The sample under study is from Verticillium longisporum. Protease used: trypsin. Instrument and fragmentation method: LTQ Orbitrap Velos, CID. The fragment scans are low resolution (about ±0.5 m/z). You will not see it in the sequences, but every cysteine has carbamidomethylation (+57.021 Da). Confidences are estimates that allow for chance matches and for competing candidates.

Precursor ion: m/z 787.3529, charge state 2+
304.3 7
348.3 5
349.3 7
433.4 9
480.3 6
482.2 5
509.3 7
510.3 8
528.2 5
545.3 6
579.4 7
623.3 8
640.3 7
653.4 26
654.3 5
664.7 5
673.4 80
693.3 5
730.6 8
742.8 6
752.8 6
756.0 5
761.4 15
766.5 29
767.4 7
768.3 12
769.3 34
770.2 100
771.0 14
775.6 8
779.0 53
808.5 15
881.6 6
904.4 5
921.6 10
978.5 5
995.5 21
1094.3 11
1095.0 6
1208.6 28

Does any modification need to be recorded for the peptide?
None to report.

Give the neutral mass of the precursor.
The m/z less the proton mass (1.00728), all multiplied by 2, is 1572.691 Da.

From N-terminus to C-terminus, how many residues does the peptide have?
Peptide length = 13 residues.

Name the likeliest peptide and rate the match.
NNHNVNDIGYEER
ID confidence: 99%

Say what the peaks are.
[(673.4, "y11^2"), (766.5, "y6"), (1208.6, "y10"), (653.4, "y5"), (995.5, "y8"), (808.5, "b7"), (921.6, "b8"), (433.4, "y3"), (730.6, "y12^2"), (304.3, "y2"), (767.4, "y6 13C"), (349.3, "b3-NH3"), (480.3, "b4"), (881.6, "y7"), (904.4, "b8-NH3"), (693.3, "b6"), (348.3, "b3-H2O"), (654.3, "y5 13C")]

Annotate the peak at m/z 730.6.
The peak at m/z 730.6 belongs to y12^2, i.e. the last 12 residues (NHNVNDIGYEER), charge 2+.

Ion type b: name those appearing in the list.
b4, b6, b7 and b8.

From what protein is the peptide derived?
Uncharacterized protein (HYQ45_008786, A0A8I3ANY3), residues 266 to 278 (shared; other genes: 3).

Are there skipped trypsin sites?
No.